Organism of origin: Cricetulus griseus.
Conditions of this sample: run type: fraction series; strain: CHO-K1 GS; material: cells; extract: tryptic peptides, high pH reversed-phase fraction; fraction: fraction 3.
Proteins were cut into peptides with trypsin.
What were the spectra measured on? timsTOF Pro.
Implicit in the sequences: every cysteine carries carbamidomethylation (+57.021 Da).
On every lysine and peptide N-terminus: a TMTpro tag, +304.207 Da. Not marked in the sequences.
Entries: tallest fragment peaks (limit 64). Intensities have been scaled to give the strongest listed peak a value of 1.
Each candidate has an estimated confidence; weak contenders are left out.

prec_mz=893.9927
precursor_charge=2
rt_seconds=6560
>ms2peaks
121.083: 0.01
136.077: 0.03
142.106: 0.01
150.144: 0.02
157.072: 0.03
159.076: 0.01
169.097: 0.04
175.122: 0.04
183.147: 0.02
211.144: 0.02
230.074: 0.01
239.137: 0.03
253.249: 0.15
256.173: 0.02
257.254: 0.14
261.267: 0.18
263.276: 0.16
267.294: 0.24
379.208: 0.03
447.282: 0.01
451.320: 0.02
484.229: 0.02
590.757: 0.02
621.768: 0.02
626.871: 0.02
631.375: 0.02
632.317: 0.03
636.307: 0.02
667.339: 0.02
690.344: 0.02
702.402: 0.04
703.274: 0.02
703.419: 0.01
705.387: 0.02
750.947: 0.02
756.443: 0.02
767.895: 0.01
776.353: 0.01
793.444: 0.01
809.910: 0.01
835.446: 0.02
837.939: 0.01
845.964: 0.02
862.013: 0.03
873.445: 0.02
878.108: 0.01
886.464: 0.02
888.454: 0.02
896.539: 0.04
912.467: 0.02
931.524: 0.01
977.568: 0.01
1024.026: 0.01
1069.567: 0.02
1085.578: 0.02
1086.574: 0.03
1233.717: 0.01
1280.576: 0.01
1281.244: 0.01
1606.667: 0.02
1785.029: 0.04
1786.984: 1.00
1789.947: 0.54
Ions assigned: [(175.122, "y1"), (379.208, "y3"), (636.307, "y6"), (1085.578, "y11"), (631.375, "b4"), (702.402, "b5"), (873.445, "y9-H2O"), (1786.984, "prec"), (1086.574, "y11 M+1")]
Peptide: ASPAAPPLAAAADGFR
Probability: 0.90
Alternative assignments: n/a
Mods: only the fixed ones
Chemical formula: C74[13C]7H128N20[15N]2O23
Monoisotopic mass: 1785.9698 Da
Error: +0.6 ppm
Bond coverage: 5 of 15
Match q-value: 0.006
Source protein: Acyl-coenzyme A diphosphatase NUDT19 (A0A8C2QJN3)
Protein positions: 20-35
Species: Cricetulus griseus
Measured neutral mass: 1785.971 Da
Residues whose order the peaks leave open: A1-A4, P6-A10, A11-D13, G14-F15